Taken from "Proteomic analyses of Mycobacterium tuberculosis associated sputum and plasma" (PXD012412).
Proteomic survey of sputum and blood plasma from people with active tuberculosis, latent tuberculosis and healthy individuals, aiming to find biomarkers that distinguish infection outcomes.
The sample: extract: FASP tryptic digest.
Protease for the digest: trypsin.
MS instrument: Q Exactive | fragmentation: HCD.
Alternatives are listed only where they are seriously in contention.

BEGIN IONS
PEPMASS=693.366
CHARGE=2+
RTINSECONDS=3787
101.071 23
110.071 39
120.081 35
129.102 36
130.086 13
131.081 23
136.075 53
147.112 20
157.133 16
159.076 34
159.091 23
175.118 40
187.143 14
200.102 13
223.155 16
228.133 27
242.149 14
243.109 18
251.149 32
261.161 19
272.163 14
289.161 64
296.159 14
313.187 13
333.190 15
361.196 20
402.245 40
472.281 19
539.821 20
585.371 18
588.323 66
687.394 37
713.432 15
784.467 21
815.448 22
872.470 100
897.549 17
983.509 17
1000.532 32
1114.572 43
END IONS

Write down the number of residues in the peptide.
A total of 13 residues.

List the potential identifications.
SALNQGQVWIGGR (prob. 99%)

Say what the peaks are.
101.07 imm(Q); 131.08 a2; 159.08 b2; 159.09 imm(W); 175.12 y1; 228.13 int. LN; 243.11 int. NQ; 272.16 b3; 289.16 y3; 402.25 y4; 588.32 y5; 687.39 y6; 815.45 y7; 872.47 y8; 983.51 y9-NH3; 1000.53 y9; 1114.57 y10

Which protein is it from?
Bone marrow proteoglycan (PRG2, P13727, Homo sapiens), residues 150 to 162.

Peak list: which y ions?
y1, y3, y4, y5, y6, y7, y8, y9 and y10.

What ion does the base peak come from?
The peak at m/z 872.470 belongs to y8, i.e. the last 8 residues (GQVWIGGR), charge 1+.

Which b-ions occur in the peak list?
b2 and b3.